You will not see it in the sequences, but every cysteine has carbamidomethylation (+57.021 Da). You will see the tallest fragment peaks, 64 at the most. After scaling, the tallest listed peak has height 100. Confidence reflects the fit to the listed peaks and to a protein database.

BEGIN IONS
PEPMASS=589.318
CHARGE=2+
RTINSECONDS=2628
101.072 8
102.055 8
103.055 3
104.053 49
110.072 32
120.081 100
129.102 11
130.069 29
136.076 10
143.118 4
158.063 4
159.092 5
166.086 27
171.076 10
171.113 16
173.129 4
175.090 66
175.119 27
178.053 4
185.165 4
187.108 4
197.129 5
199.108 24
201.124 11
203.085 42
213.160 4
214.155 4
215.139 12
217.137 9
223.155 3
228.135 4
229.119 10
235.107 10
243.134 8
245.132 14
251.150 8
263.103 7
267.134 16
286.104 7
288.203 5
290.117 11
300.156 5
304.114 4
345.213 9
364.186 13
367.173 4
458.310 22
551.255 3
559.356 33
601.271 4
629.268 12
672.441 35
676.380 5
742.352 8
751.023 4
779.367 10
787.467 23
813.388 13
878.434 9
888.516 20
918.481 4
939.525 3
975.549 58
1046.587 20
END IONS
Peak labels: y_1 +R = 175.119, y_2 +L = 288.203, y_4 +GI = 458.310, y_5 +T = 559.356, y_6 +L = 672.441, y_7 +D = 787.467, y_8 +T = 888.516, y_9 +S = 975.549, y_10 +A = 1046.587, b_2 +MA = 203.085, b_3 +S = 290.117, b_6-18 = 601.271, a_2 = 175.090, int GI-28 = 143.118, int GI = 171.113, int LT-18 = 197.129, int DL-28 = 201.124, int LT = 215.139, int DL = 229.119, int STD-18 = 286.104, int STD = 304.114, imm(M) = 104.053
Top hit: MASTDLTGILR - very high, 99%
Formula: C49H88N14O17S
Theoretical neutral mass: 1176.6173 Da
Intensity explained: 50%
Order not fixed by the main ion series: G8-I9

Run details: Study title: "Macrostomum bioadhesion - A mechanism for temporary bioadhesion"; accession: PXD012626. Species sampled: Macrostomum lignano. Experimental condition: strain: DV1; material: tail tissue; extract: deglycosylated. Enzyme: trypsin. The instrument was Q Exactive, and the fragmentation method was HCD.